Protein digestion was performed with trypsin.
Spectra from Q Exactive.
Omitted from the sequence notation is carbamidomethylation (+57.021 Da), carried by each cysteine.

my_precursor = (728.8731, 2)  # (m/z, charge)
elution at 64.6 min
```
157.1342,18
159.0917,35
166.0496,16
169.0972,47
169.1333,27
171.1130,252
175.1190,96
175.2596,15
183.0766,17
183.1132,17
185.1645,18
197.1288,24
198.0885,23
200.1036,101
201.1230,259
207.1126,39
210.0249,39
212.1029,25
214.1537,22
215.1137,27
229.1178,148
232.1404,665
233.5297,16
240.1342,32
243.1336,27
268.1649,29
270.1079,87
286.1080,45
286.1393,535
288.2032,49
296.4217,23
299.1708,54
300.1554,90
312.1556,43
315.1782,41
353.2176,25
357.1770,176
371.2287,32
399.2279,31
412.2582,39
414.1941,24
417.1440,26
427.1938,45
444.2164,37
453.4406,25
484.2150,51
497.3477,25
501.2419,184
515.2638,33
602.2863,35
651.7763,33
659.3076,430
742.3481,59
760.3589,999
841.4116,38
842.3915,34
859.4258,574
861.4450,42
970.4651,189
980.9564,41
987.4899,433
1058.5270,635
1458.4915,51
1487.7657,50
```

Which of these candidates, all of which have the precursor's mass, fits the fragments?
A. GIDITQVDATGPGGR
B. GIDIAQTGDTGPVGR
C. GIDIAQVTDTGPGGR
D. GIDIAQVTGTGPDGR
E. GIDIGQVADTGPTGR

D = GIDIAQVTGTGPDGR. How many b and y ions match? 6 for A, 8 for B, 10 for C, 13 for D and 7 for E.

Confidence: 0.99
Interpreted peaks: 171.1130 = b2; 175.1190 = y1; 183.1132 = internal VT-H2O; 200.1036 = internal AQ; 201.1230 = internal VT; 215.1137 = y2-NH3; 229.1178 = internal ID; 232.1404 = y2; 270.1079 = internal GPD; 286.1393 = b3; 299.1708 = internal AQV; 300.1554 = internal DIA; 371.2287 = a4; 399.2279 = b4; 412.2582 = internal IAQV; 427.1938 = y4-NH3; 444.2164 = y4; 484.2150 = y5-NH3; 501.2419 = y5; 602.2863 = y6; 659.3076 = y7; 742.3481 = y8-H2O; 760.3589 = y8; 841.4116 = y9-H2O; 842.3915 = y9-NH3; 859.4258 = y9; 970.4651 = y10-NH3; 987.4899 = y10; 1058.5270 = y11